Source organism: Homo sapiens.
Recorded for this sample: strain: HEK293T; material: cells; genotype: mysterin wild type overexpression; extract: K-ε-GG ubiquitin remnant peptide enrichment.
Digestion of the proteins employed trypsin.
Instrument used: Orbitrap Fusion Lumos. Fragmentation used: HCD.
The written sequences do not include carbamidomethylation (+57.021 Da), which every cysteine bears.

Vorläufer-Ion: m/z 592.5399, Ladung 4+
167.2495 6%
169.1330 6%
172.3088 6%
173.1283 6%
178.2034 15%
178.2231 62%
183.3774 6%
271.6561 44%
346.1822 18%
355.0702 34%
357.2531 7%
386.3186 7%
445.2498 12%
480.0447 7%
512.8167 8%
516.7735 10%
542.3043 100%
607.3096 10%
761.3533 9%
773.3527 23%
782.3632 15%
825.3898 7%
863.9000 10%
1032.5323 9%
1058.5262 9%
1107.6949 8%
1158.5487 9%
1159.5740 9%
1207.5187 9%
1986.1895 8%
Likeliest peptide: TSAK[+114.0429]EEDAFHFVSYVPVNGR, 90%
Chemical formula: C105H155N29O34
Mass error: +0.6 ppm
Matched intensity: 45%
Bonds covered: 5 of 19
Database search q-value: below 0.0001
From protein: Ubiquitin carboxyl-terminal hydrolase isozyme L5 (UCHL5, Q9Y5K5)
Species: Homo sapiens
Precursor neutral mass: 2366.130 Da
Order taken from the database: T1-S13, N18-R20
Peak annotations: 271.6561 y5++ | 346.1822 y3 | 445.2498 y4 | 542.3043 y5 | 773.3527 b13-H2O++ | 782.3632 b13++ | 863.9000 b14++